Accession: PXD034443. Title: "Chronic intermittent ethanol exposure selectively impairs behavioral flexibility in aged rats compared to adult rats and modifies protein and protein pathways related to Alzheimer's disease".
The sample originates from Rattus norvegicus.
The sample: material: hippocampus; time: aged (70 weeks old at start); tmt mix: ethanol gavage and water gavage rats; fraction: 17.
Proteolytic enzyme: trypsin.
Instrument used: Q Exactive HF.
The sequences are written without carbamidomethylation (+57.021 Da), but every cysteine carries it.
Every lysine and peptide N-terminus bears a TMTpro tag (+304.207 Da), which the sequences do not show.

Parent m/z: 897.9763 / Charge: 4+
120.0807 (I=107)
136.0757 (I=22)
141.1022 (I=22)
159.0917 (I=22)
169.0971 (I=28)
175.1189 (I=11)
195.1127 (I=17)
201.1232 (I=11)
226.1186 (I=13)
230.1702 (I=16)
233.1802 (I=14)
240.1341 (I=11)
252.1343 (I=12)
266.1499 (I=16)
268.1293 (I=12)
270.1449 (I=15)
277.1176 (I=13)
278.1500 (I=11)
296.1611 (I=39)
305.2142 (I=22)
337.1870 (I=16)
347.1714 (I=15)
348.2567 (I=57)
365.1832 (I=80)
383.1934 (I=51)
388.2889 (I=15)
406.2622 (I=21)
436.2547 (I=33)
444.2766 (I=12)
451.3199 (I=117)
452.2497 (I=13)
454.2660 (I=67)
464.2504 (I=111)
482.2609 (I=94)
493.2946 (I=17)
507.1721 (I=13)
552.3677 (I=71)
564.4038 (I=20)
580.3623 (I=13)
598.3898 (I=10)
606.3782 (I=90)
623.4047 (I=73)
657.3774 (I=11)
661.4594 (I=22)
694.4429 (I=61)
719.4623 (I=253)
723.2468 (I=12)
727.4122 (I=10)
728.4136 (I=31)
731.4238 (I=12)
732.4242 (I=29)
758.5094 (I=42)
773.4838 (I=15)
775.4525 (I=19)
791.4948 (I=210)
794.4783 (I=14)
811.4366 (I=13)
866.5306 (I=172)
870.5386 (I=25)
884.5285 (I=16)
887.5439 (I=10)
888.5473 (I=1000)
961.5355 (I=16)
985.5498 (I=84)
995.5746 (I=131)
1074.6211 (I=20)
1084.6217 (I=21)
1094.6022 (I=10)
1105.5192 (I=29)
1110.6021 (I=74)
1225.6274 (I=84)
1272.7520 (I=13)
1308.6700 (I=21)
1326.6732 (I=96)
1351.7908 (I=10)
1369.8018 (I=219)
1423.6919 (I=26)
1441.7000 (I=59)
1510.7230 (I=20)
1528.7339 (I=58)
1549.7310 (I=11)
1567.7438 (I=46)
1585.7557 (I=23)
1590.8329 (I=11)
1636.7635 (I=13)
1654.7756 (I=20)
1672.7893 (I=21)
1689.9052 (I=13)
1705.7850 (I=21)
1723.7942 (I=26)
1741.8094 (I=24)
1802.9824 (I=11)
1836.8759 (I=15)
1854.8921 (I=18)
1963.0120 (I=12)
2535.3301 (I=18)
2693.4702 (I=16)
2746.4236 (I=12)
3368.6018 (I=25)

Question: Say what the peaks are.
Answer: y1 (451.3199); y2 (552.3677); y3 (623.4047); y4 (694.4429); y5 (791.4948); y6 (888.5473); y10 (1272.7520); y11 (1369.8018); b1 (406.2622); b2 (493.2946); b3 (606.3782); b4 (719.4623); b5 (866.5306); b6 (995.5746); b7 (1110.6021); b8 (1225.6274); b9 (1326.6732); b10 (1441.7000); b11 (1528.7339); b12 (1585.7557); b13 (1672.7893); y5-H2O (773.4838); y6-H2O (870.5386); y11-H2O (1351.7908); b9-H2O (1308.6700); b10-H2O (1423.6919); b11-H2O (1510.7230); b12-H2O (1567.7438); b13-H2O (1654.7756); b14-H2O (1741.8094); b15-H2O (1854.8921); int. PA-CO (141.1022); int. PA (169.0971); int. PP (195.1127); int. SL (201.1232); int. PAA (240.1341); int. PPA (266.1499); int. FE (277.1176); int. PPT-H2O (278.1500); int. PPT (296.1611); int. PPAA (337.1870); int. PPTS (383.1934); int. PPTSV (482.2609); int. FEDD (507.1721); imm(F) (120.0807); cleaved tag (305.2142)

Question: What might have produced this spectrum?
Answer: TSLLFEDDTDSGSSLFSLPPTSVPPAATK (near certain)

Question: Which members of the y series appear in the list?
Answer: y1, y2, y3, y4, y5, y6, y10 and y11.

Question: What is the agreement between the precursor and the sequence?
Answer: Calc. m/z 897.9759, error +0.5 ppm.

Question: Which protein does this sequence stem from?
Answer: WASH complex subunit 2 (Washc2, Q80X08), residues 680 to 708 (not unique: other genes encoding it, 2).